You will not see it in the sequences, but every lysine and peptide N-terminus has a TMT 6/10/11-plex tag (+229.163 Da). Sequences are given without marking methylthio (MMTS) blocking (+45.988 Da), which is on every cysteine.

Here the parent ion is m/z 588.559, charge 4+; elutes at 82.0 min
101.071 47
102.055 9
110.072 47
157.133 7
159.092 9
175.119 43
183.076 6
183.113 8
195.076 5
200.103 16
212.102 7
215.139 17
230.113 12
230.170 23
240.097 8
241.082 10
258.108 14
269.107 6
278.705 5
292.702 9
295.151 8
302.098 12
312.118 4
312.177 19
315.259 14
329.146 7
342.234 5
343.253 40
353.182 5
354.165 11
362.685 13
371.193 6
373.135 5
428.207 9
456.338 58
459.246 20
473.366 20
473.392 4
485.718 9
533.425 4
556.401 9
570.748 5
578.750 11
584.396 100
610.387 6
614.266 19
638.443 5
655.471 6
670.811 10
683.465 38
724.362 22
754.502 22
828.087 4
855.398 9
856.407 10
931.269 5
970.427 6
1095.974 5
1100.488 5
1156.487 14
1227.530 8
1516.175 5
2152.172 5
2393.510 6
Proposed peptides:
1) ILQVAQELAGEDMHQFHR (very strong)
PTMs: only the fixed ones
Chemical formula: C100[13C]4H164N29[15N]O30S
Calculated mass: 2350.2055 Da
Intensity explained: 79%
Bonds covered: 14 of 17
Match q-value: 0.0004
Taxon: Oryctolagus cuniculus
Precursor neutral mass: 2350.207 Da
Residues whose order the peaks leave open: Q6-E7, G10-E11, H14-Q15
Peak labels:
584.40: b3
456.34: b2
110.07: imm H
101.07: imm Q
175.12: y1
343.25: b1
683.47: b4
230.17: whole tag
724.36: y5
754.50: b5
459.25: y3
614.27: y10^2+
312.18: y2
200.10: AQ internal
1156.49: y9
315.26: a1
258.11: QE internal
362.69: y5^2+
302.10: GED internal
230.11: QE-28 internal
578.75: y9^2+
670.81: y11^2+
102.06: imm E
556.40: a3
428.21: y6^2+
485.72: y7^2+
855.40: y6
240.10: QE-18 internal
295.15: y2-17
1227.53: y10
329.15: AQE internal
269.11: MH internal
655.47: a4
371.19: QEL internal
970.43: y7
353.18: QEL-18 internal
373.14: AGED internal

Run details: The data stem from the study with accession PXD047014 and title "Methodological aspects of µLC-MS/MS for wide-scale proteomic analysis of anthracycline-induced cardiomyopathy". The biological material was derived from Oryctolagus cuniculus. LV myocardium lysed in SDC/urea, TCEP/MMTS, acetone precipitation, Lys-C/trypsin digestion, TMT 10-plex labelling and pooling, high-pH reversed-phase fractionation, microflow (HALO C18, 1 mm) or nanoflow LC on Q Exactive Plus, positive mode MS2. Sample details: strain: New Zealand White; material: left ventricular myocardium; tmt channels: daunorubicin-treated and saline control, 3 animals each. Proteins were digested with trypsin. The fragmentation method was HCD.